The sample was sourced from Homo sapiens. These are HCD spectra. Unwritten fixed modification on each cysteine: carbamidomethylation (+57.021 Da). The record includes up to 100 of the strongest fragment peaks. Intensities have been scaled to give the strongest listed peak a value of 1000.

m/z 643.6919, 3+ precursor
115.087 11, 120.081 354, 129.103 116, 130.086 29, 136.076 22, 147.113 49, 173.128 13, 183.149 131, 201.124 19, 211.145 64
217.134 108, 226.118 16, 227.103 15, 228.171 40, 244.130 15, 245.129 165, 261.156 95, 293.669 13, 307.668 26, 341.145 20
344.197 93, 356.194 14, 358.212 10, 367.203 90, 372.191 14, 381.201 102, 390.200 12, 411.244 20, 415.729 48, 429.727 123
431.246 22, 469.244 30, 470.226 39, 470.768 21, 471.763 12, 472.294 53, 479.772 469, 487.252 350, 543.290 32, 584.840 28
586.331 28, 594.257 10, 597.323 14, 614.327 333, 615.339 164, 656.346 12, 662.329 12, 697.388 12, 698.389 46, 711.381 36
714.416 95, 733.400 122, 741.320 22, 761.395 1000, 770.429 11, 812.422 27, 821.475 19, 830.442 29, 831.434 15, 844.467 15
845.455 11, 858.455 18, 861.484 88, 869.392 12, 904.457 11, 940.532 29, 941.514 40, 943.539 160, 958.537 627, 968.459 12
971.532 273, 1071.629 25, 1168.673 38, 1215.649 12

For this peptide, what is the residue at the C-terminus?
Lysine, K.

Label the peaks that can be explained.
y1 (147.11), y2 (261.16), y3 (390.20), y4 (487.25), y4^2+ (244.13), y6 (714.42), y7 (861.48), y7^2+ (431.25), y8 (958.54), y8^2+ (479.77), y9 (1071.63), y10 (1168.67), y10^2+ (584.84), b5 (543.29), b6 (614.33), b6^2+ (307.67), b7 (761.40), b7^2+ (381.20), b8 (858.46), b8^2+ (429.73), b9 (971.53), b11 (1215.65), y1-18 (129.10), y1-17 (130.09), y3-18 (372.19), y4-18 (469.24), y4-17 (470.23), y6-17 (697.39), y8-18 (940.53), y8-17 (941.51), y8-18^2+ (470.77), a6 (586.33), a7 (733.40), a9 (943.54), int. PL-28 (183.15), int. PL (211.15), int. FP-28 (217.13), int. PE (227.10), int. VK (228.17), int. FP (245.13), int. PEN (341.15), int. PFV (344.20), int. FPL (358.21), int. PFVK (472.29), int. PFVKPE (698.39), Imm-F (120.08)

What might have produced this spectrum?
{"SREVAAFPLPFVKPENK": "99%"}

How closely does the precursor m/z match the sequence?
m/z (calc) = 643.6913; error = +1.0 ppm.

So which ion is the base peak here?
Ion b7 is the peak at m/z 761.395: the first 7 residues (SREVAAF), charge 1+.

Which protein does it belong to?
Glycine dehydrogenase (decarboxylating), mitochondrial (GLDC, P23378), residues 965 to 981.